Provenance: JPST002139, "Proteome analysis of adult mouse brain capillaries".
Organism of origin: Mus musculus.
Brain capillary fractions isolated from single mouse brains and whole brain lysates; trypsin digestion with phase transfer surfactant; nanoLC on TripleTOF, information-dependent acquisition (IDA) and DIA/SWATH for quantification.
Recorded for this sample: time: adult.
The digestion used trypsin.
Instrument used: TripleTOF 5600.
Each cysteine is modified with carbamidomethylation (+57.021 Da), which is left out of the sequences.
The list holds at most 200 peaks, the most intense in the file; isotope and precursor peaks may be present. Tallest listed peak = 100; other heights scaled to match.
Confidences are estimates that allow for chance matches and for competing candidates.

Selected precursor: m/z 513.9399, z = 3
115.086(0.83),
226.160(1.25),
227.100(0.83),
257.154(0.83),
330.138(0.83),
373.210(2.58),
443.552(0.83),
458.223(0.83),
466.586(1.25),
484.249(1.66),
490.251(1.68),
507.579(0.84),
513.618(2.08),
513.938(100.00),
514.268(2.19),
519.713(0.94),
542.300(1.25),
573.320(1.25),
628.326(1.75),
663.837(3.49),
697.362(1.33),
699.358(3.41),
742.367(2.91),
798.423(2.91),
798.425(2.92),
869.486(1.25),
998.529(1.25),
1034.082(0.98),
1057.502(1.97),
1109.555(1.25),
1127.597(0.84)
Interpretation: AAAAKEEAPKAEPEK
Match confidence: firm, 99%
Modifications: none | Mass error: +2.5 ppm | Precursor neutral mass: 1538.798 Da
Peaks accounted for: y3 at 373.210, y7 at 798.425, y8 at 869.486, y9 at 998.529, y11^2+ at 628.326, y12^2+ at 663.837, y13^2+ at 699.358, b6 at 542.300, b8 at 742.367, b14^2+ at 697.362, y4-H2O at 484.249, y10-H2O at 1109.555, a2 at 115.086, parent^3+ at 513.938, int(AKEE) at 458.223, parent^3+ 13C at 514.268